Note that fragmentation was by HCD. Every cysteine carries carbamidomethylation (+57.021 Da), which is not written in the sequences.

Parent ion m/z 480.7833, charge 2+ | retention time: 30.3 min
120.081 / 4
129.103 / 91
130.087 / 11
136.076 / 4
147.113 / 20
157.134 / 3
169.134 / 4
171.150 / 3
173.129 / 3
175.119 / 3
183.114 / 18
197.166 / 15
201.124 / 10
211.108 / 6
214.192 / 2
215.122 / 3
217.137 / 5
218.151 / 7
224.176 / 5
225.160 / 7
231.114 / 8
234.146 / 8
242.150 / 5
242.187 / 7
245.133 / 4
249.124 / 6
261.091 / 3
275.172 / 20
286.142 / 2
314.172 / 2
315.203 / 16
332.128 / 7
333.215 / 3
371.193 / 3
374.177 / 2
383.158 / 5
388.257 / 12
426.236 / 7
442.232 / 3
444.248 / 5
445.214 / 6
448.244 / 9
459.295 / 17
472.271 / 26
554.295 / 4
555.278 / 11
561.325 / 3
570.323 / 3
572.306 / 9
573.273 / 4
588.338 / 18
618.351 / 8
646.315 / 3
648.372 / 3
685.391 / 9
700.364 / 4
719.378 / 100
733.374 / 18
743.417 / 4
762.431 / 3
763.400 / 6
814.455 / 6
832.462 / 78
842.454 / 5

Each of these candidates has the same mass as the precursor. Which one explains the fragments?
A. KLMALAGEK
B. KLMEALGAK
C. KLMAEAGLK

Answer: B, KLMEALGAK.

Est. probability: 0.99
Peak assignments: 129.103 is y1-18, 130.087 is y1-17, 147.113 is y1, 201.124 is y2-17, 214.192 is a2, 217.137 is LM-28 internal, 218.151 is y2, 224.176 is b2-18, 225.160 is b2-17, 242.150 is ALG internal, 242.187 is b2, 245.133 is LM internal, 261.091 is ME internal, 275.172 is y3, 314.172 is EAL internal, 332.128 is MEA internal, 371.193 is EALG internal, 374.177 is LME internal, 388.257 is y4, 445.214 is LMEA internal, 459.295 is y5, 472.271 is prec-17(2+), 570.323 is y6-18, 588.338 is y6, 719.378 is y7, 743.417 is b7, 814.455 is b8, 832.462 is y8